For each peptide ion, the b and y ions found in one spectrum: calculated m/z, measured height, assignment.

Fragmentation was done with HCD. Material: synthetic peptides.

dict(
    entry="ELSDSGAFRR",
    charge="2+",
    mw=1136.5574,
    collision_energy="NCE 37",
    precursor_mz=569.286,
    x=[963.453,895.438,808.406,693.379,606.347,504.765,448.223,404.707,347.193,331.220,303.677,243.134,175.119],
    rel_int=[8,13,5,11,4,24,13,6,100,2,6,12,52],
    ion=["b9","y8","y7","y6","y5","y9++","y8++","y7++","y6++","y2","y5++","b2","y1"]
)

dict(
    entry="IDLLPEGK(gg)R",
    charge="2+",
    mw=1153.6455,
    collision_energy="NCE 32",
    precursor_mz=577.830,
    x=[1041.569,926.542,813.458,700.374,603.321,474.278,455.286,407.233,350.690,342.202,229.118],
    rel_int=[4,4,9,100,3,6,1,1,14,33,19],
    ion=["y8","y7","y6","y5","y4","y3","b4","y6++","y5++","b3","b2"]
)

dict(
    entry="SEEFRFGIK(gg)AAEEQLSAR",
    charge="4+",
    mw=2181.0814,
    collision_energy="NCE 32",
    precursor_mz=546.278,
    x=[1279.643,1208.606,983.511,974.490,966.468,903.453,853.384,845.455,832.416,804.886,796.362,767.405,740.365,703.373,656.010,649.294,640.325,612.995,608.818,604.807,574.331,446.272,427.196,346.124,333.188,246.156,223.640,217.082,175.119],
    rel_int=[3,6,9,21,24,29,10,3,29,6,10,17,3,34,5,11,4,4,9,4,45,91,2,7,100,13,4,49,17],
    ion=["b10","b9","y16++","y9","b8","y8","b7","y14++","y7","b13++","b6","y13++","b12++","y6","y16+++","b5","b10++","y15+++","y10++","b9++","y5","y4","b7++","b3","y3","y2","y4++","b2","y1"]
)

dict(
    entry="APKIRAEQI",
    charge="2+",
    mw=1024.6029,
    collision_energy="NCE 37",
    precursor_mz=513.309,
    x=[954.573,894.516,857.520,766.457,729.425,616.341,566.377,477.790,447.761,429.264,410.276,383.732,297.192,260.160,169.097,132.102],
    rel_int=[22,9,100,18,77,31,3,43,7,8,3,6,4,3,17,13],
    ion=["y8","b8","y7","b7","y6","y5","b5","y8++","b8++","y7++","b4","b7++","b3","y2","b2","y1"]
)